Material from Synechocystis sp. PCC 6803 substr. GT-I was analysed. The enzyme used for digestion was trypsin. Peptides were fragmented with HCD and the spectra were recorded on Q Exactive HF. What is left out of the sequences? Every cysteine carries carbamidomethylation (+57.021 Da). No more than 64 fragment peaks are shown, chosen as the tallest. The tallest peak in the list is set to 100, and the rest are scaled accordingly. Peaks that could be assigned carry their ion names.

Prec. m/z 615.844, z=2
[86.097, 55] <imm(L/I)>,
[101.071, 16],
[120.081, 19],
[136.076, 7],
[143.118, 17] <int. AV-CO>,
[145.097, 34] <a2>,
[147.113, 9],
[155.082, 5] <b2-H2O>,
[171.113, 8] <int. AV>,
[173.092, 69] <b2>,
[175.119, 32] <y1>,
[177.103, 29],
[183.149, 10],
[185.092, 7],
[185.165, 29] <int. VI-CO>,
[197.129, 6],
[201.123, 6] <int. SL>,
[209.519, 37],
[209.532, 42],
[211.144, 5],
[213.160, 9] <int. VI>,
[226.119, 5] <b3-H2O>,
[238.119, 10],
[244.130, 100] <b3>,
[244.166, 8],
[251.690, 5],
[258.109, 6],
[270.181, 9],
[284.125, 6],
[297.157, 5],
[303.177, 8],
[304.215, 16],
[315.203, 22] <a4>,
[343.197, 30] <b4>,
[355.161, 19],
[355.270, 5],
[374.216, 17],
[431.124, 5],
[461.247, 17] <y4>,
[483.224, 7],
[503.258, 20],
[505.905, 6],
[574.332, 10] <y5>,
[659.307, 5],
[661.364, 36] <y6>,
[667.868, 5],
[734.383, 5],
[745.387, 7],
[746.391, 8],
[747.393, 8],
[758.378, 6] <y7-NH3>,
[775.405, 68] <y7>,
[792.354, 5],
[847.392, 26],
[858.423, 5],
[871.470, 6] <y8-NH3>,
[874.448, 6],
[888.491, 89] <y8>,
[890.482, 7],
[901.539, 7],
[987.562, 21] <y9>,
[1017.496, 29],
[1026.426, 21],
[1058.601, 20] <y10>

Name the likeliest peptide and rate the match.
  TAAVINSLTANR | very strong

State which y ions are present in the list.
y1, y4, y5, y6, y7, y8, y9 and y10.

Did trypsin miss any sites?
Zero missed sites.

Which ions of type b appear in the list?
b2, b3 and b4.